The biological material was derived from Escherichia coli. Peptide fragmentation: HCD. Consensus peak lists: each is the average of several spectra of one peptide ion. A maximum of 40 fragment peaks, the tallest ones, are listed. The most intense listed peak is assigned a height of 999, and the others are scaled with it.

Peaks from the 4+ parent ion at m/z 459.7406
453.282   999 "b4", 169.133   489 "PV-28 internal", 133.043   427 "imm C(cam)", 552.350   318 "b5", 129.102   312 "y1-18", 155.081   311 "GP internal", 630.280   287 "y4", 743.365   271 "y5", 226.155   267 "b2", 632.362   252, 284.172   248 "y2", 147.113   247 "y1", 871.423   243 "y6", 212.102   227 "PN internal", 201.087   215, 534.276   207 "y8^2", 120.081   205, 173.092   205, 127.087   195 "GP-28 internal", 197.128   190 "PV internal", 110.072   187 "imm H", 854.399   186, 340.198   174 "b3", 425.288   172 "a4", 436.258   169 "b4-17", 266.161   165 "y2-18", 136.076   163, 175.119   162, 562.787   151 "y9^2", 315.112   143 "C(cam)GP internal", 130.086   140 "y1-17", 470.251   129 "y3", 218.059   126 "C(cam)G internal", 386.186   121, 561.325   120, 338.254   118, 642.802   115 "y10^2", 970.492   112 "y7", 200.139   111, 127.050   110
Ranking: {"KPNLVC(cam)GPVQIC(cam)WHK": "near certain"}
Elemental formula: C82H130N24O20S2
Theoretical neutral mass: 1834.9335 Da
Share of listed intensity explained: 78%
Cleavages seen: 13 of 14